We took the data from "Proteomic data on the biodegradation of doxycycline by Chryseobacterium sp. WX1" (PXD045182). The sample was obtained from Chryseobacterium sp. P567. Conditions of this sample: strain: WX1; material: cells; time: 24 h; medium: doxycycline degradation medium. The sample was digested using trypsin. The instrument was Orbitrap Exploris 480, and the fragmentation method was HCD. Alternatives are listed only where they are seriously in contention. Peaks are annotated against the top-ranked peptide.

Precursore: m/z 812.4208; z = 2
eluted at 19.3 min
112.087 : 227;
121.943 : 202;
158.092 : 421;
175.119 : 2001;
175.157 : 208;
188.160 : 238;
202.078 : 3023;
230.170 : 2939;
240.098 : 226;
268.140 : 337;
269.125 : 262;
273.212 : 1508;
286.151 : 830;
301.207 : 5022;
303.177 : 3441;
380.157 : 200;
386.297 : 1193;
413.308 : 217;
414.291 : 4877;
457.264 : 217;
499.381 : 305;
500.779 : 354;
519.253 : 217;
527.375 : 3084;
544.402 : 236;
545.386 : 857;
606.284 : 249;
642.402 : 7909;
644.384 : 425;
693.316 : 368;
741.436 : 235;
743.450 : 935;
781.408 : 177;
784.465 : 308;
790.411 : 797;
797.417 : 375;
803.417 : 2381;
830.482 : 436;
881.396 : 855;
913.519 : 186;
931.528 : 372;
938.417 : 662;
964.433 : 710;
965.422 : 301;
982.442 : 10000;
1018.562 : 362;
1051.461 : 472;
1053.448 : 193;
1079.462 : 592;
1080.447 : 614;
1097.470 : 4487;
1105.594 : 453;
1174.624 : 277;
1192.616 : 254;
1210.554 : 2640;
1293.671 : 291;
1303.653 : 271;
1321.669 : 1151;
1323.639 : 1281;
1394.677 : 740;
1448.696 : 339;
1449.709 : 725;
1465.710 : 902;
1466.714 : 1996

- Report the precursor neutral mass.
  Using (m/z − 1.00728) × 2, the mass is 1622.827 Da.

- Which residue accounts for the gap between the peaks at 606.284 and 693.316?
  A gap of 87.032 fits serine (S), residue mass 87.032.

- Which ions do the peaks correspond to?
  R-NH3 immonium at 112.087, y(1)-NH3 at 158.092, y(1) at 175.119, tag ion at 230.170, a(1) at 273.212, y(2)-NH3 at 286.151, b(1) at 301.207, y(2) at 303.177, a(2) at 386.297, b(2) at 414.291, a(3) at 499.381, y(4) at 519.253, b(3) at 527.375, y(5) at 606.284, b(4) at 642.402, y(6) at 693.316, b(5) at 743.450, parent-H2O++ at 803.417, b(6) at 830.482, y(8) at 881.396, b(7)-H2O at 913.519, b(7) at 931.528, y(9)-H2O at 964.433, y(9)-NH3 at 965.422, y(9) at 982.442, b(8) at 1018.562, y(10)-H2O at 1079.462, y(10)-NH3 at 1080.447, y(10) at 1097.470, b(9) at 1105.594, b(10)-H2O at 1174.624, b(10) at 1192.616, y(11) at 1210.554, a(11) at 1293.671, b(11)-H2O at 1303.653, b(11) at 1321.669, y(12) at 1323.639

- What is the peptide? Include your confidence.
  1) [TMT6plex]-AILN[Deamidated]TSTSSSEQR 99%

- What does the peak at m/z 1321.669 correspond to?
  For m/z 1321.669, the assignment is b(11): the first 11 residues (AILNTSTSSSE), charge 1+.

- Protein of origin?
  T9SS C-terminal target domain-containing protein (EU348_22255, A0A411DTV6, Chryseobacterium indologenes), residues 72 to 84.